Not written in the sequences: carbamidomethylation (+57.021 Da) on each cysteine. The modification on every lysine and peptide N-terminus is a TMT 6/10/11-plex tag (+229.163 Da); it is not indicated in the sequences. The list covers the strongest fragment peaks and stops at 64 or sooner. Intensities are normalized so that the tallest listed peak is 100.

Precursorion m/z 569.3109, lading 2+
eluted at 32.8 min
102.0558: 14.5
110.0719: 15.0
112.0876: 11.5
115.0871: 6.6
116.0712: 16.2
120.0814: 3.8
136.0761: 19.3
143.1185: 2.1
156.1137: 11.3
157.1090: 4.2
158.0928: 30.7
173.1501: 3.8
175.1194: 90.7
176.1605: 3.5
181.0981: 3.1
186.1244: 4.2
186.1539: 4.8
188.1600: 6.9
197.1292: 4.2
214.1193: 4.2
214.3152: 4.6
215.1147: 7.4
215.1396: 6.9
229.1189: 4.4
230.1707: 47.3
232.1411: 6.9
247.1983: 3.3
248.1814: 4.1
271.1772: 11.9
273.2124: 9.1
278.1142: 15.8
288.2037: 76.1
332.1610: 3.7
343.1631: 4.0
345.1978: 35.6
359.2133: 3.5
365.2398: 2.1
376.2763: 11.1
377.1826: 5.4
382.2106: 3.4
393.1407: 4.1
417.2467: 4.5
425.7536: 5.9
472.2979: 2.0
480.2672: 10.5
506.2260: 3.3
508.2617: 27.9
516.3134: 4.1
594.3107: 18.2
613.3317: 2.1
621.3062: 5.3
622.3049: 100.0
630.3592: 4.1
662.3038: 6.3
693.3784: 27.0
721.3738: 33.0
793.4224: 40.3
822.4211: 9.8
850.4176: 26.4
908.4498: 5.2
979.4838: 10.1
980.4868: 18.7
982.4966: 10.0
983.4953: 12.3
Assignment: DYNVEIR (prob. 99%)
Chemical formula: C47[13C]4H81N12[15N]O16
Calculated mass: 1136.6029 Da
Cleavages seen: 6 of 6
Protein: Bis(5'-nucleosyl)-tetraphosphatase [asymmetrical] (Nudt2, P56380)
Residues: 100-106
Fragment annotation: b(3) = 622.3049, y(1) = 175.1194, y(2) = 288.2037, tag ion = 230.1707, y(6) = 793.4224, b(1) = 345.1978, b(4) = 721.3738, y(1)-NH3 = 158.0928, b(2) = 508.2617, a(4) = 693.3784, b(5) = 850.4176, immonium Y = 136.0761, a(3) = 594.3107, internal YN = 278.1142, immonium E = 102.0558, y(2)-NH3 = 271.1772, immonium R-NH3 = 112.0876, a(2) = 480.2672, a(5) = 822.4211, internal YNV = 377.1826, y(3) = 417.2467, internal VE = 229.1189, internal NV-CO = 186.1244, internal NV = 214.1193, y(1)-H2O = 157.1090, y(4) = 516.3134, y(5) = 630.3592, internal NVE = 343.1631, internal YNVE = 506.2260, y(5)-NH3 = 613.3317

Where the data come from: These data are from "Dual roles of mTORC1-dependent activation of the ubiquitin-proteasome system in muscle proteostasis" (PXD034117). Origin (species): Mus musculus. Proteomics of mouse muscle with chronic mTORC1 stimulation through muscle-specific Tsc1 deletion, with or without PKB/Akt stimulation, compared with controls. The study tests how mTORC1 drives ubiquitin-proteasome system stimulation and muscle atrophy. The sample: material: skeletal muscle. Cleaved with trypsin. The data come from Q Exactive HF.